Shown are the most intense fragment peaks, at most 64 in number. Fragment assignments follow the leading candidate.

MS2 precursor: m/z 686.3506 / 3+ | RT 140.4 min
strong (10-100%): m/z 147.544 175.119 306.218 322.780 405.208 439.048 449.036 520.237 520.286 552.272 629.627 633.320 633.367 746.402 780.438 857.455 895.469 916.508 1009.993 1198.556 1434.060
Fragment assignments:
y1	175.119
y3	405.208
y4	520.237
y5	633.320
y6	746.402
y8	916.508
b5	520.286
b6	633.367
b7	780.438
b8	895.469
b11	1198.556
Best candidate: PVSHVLFDMDGLLLDTER [0.99]
Mods: none; Error: +0.0 ppm; Protein: Pseudouridine-5'-phosphatase (PUDP, A0A671YEZ5); Organism: Sparus aurata; Termini: one end was not made by the enzyme; Order not fixed by the main ion series: P1-V5, M9-D10, T16-E17

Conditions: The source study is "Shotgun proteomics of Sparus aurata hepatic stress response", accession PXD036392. The sample is from Sparus aurata. Conditions of this sample: material: liver; trial: overcrowding; time: 54 days. Cleaved with trypsin. Mass spectrometer: Q Exactive.